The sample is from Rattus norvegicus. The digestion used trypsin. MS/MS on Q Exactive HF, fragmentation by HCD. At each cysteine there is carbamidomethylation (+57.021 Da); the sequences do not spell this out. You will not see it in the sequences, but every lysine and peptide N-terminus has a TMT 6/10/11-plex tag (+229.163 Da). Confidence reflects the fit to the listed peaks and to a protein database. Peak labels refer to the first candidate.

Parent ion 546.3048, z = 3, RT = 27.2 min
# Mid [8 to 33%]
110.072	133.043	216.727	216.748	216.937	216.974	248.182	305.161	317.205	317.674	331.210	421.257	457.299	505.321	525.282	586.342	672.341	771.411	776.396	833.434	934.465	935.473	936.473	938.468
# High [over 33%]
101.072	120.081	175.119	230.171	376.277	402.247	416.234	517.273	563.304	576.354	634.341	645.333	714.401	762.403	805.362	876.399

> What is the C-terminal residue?
K (lysine).

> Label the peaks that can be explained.
Q immonium = 101.072; cleaved tag = 230.171; y1 = 376.277; b2 = 457.299; y2 = 505.321; y3 = 576.354; b3 = 586.342; b4 = 714.401

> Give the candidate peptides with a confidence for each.
VQEQLSM(ox)AEK
Confidence in the match: near certain, 99%
Other candidates: -

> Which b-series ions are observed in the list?
b2, b3 and b4.

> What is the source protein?
Leucine zipper transcription factor-like protein 1 (Lztfl1, Q562C6), residues 250 to 259.

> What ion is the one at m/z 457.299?
m/z 457.299 is b2: the first 2 residues (VQ), charge 1+.